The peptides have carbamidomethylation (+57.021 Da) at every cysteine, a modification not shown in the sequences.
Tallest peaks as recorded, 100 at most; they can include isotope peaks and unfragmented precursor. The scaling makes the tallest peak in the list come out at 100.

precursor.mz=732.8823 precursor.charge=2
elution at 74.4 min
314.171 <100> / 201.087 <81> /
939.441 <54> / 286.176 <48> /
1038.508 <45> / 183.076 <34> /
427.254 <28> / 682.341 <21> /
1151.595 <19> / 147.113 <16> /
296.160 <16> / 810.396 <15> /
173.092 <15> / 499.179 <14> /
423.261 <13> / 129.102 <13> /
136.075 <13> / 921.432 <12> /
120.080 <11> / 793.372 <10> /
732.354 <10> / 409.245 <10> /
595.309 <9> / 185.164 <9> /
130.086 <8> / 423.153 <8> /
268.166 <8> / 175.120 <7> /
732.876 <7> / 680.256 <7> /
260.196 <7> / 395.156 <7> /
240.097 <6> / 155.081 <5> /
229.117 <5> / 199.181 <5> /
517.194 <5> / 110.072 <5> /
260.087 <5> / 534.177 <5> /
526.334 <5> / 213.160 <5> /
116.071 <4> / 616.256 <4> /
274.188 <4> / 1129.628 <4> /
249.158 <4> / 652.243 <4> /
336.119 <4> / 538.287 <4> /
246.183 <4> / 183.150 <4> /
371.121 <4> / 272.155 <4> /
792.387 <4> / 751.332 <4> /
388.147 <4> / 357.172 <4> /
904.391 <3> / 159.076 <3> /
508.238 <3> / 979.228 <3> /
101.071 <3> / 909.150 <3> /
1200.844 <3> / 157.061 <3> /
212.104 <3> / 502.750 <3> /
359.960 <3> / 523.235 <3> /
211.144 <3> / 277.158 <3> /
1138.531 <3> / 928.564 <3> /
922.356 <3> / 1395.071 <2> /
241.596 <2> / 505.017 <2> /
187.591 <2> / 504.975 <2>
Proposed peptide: (ac)-TGLLVEQSGDYIK (confidence 99%)
Mods: acetylation on the N-terminus; Molecular formula: C65H105N15O23; Precursor mass error: -0.5 ppm; Measured neutral mass: 1463.750 Da; Order not fixed by the main ion series: T1-G2
Fragment ions: 314.171 (b3), 201.087 (b2), 939.441 (y8), 286.176 (a3), 1038.508 (y9), 183.076 (b2-H2O), 427.254 (b4), 682.341 (y6), 1151.595 (y10), 147.113 (y1), 296.160 (b3-H2O), 810.396 (y7), 173.092 (a2), 423.261 (y3), 129.102 (y1-H2O), 136.075 (imm(Y)), 921.432 (y8-H2O), 793.372 (y7-NH3), 409.245 (b4-H2O), 595.309 (y5), 185.164 (int. LV-CO), 130.086 (y1-NH3), 423.153 (int. SGDY), 260.196 (y2), 229.117 (int. VE), 260.087 (int. SGD), 213.160 (int. LV), 116.071 (a1), 336.119 (int. GDY), 538.287 (y4), 792.387 (y7-H2O), 388.147 (int. QSGD), 101.071 (imm(Q))

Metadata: This sample is of Homo sapiens origin. The proteins were cleaved with trypsin. Ion dissociation was performed by HCD.